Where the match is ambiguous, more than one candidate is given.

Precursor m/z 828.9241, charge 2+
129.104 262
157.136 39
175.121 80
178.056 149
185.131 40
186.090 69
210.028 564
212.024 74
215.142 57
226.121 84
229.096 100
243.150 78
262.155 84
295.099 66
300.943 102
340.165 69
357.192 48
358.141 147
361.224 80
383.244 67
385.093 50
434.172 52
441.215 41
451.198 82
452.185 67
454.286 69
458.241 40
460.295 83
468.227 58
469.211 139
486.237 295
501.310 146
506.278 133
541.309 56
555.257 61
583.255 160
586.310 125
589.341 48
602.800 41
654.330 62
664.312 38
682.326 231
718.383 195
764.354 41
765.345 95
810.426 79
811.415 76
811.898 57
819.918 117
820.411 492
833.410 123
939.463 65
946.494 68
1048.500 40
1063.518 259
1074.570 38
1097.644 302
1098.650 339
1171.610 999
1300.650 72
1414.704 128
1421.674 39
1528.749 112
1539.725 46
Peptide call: KNNEPQLDEEVVSR [very high]
Backbone bonds with an ion: 13 of 13; Order taken from the database: none
Assigned peaks: {"175.12": "y1", "226.12": "b2-NH3", "229.10": "internal NN", "243.15": "b2", "262.16": "y2", "340.17": "b3-NH3", "357.19": "b3", "358.14": "internal NNE", "361.22": "y3", "458.24": "a4", "460.30": "y4", "468.23": "b4-H2O", "469.21": "b4-NH3", "486.24": "b4", "586.31": "y10++", "589.34": "y5", "718.38": "y6", "819.92": "p-H2O++", "820.41": "p-NH3++", "833.41": "y7", "939.46": "b8", "946.49": "y8", "1074.57": "y9", "1171.61": "y10", "1300.65": "y11", "1414.70": "y12", "1528.75": "y13"}

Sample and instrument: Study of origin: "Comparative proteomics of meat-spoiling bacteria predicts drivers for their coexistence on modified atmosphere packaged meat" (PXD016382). The sample: material: bacterial cells; medium: meat simulation medium; time: exponential growth phase. Peptides were generated by digestion with trypsin. Acquisition: HCD on Q Exactive HF-X.